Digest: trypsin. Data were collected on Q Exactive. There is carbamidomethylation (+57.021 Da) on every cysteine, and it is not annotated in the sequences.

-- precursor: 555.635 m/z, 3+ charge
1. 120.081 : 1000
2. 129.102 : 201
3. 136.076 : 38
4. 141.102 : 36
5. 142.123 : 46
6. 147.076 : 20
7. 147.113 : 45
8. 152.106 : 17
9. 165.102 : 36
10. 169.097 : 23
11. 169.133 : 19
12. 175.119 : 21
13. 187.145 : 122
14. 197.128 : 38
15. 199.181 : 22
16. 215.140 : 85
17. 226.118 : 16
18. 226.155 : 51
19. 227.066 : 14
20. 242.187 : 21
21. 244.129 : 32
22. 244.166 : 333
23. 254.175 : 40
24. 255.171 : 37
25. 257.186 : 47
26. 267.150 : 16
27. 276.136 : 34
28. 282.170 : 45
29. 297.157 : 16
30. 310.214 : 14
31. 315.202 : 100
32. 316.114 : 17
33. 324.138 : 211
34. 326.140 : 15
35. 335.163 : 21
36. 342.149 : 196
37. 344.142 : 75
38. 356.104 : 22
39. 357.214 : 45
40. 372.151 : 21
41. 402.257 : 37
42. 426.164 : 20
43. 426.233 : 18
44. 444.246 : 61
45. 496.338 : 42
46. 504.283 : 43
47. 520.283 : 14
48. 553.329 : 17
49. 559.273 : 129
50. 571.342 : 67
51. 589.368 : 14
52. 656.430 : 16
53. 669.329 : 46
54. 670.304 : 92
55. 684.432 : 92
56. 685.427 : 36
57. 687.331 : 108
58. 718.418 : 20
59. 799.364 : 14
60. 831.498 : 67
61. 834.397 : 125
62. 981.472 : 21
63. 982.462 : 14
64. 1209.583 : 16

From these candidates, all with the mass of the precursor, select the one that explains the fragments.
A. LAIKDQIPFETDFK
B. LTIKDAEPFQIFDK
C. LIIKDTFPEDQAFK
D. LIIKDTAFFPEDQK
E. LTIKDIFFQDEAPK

LTIKDIFFQDEAPK, choice E. The counts of b and y ions that match are 1 for A, 5 for B, 5 for C, 3 for D and 13 for E.

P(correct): 99%
Peak identities:
147.113,y1
244.166,y2
315.202,y3
444.246,y4
559.273,y5
687.331,y6
834.397,y7
981.472,y8
1209.583,y10
215.140,b2
571.342,b5
684.432,b6
831.498,b7
129.102,y1-H2O
226.155,y2-H2O
426.233,y4-H2O
670.304,y6-NH3
335.163,y6-H2O++
197.128,b2-H2O
310.214,b3-H2O
553.329,b5-H2O
187.145,a2
656.430,a6
141.102,AP-CO internal
169.097,AP internal
242.187,IK internal
244.129,KD internal
276.136,FQ internal
316.114,DEA internal
357.214,IKD internal
504.283,KDIF internal
120.081,imm F